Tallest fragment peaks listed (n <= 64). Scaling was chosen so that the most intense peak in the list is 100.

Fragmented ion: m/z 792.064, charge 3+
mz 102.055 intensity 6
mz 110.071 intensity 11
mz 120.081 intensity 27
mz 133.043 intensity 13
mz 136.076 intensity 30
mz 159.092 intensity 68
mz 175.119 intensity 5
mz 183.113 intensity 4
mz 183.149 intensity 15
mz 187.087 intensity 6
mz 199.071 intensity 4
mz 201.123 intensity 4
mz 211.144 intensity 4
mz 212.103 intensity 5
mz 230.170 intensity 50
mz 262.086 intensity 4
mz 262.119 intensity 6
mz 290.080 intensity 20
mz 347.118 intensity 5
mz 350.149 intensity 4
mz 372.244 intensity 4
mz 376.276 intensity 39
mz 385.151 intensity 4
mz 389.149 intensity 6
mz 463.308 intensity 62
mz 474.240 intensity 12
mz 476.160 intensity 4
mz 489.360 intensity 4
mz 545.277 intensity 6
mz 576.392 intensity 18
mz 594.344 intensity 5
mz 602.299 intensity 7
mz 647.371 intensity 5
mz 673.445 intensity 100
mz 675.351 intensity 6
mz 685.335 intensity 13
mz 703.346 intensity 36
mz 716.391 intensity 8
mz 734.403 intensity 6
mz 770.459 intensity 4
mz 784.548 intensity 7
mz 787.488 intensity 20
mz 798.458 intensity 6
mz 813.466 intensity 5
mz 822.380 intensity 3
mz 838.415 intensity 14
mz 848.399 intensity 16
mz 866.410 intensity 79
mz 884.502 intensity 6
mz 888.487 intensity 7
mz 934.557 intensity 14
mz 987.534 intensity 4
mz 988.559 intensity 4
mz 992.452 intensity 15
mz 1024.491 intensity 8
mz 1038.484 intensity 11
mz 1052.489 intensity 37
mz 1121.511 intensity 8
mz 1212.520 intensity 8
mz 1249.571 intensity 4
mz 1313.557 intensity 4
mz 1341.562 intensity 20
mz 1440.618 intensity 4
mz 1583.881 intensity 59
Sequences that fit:
* (tmt)-EDAGTYWC(cam)EVFNPISK(tmt) (high, 99%)
PTMs: a TMT 6/10/11-plex tag on the N-terminus, carbamidomethylation on C8 and a TMT 6/10/11-plex tag on K16; Elemental formula: C102[13C]8H162N22[15N]2O32S; Monoisotopic mass: 2373.1717 Da; Share of listed intensity explained: 79%; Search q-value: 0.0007; Taxon: Homo sapiens; Measured neutral mass: 2373.170 Da; Order not fixed by the main ion series: E1-D2
Identified fragments:
102.055  immonium E
120.081  immonium F
133.043  immonium C(cam)
136.076  immonium Y
159.092  immonium W
183.113  int(IS-H2O)
183.149  int(PI-CO)
201.123  int(IS)
211.144  int(PI)
212.103  int(NP)
230.170  tag ion
262.086  int(C(cam)E-CO)
262.119  int(FN)
290.080  int(C(cam)E)
347.118  int(WC(cam))
350.149  int(YW)
376.276  y(1)
389.149  int(C(cam)EV)
463.308  y(2)
474.240  b(2)
476.160  int(WC(cam)E)
545.277  b(3)
576.392  y(3)
602.299  b(4)
673.445  y(4)
675.351  a(5)
685.335  b(5)-H2O
703.346  b(5)
770.459  y(5)-NH3
787.488  y(5)
838.415  a(6)
848.399  b(6)-H2O
866.410  b(6)
934.557  y(6)
1024.491  a(7)
1052.489  b(7)
1212.520  b(8)
1341.562  b(9)
1440.618  b(10)

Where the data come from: The biological source of the sample is Homo sapiens. Conditions of this sample: material: esophageal biopsy; multiplexed: Barrett's esophagus, paired adjacent normal and non-Barrett's control biopsies. Enzyme: trypsin. Analysis was carried out on Q Exactive HF-X. The software merged each recognised isotope cluster into one peak at charge 1.